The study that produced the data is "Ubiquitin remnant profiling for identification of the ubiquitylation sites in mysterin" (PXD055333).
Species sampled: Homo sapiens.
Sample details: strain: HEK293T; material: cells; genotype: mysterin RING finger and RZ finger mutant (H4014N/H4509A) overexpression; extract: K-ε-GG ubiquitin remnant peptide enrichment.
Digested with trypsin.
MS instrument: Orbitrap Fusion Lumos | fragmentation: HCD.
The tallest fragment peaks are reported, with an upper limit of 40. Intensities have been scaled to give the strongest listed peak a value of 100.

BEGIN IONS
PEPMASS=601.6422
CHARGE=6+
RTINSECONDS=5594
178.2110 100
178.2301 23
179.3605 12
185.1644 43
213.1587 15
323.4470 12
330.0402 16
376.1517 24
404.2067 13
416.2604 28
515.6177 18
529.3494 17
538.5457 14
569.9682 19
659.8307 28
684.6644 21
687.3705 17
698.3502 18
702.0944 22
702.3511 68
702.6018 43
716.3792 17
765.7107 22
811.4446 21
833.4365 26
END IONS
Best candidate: VIPYDVLPDWLK[GG]DNDYLLHGHRPPMPSFR - 90%
Modified residues: a diglycine remnant of ubiquitin on K12; Calculated monoisotopic mass: 3603.8085 Da; Precursor error: +0.3 ppm; Explained intensity: 31%; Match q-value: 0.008; Protein's organism: Homo sapiens
Matched peaks:
659.8307 → y11^2
716.3792 → y12^2
515.6177 → y13^3
569.9682 → y14^3
684.6644 → y17^3
213.1587 → b2
687.3705 → b6
185.1644 → a2
376.1517 → internal PYD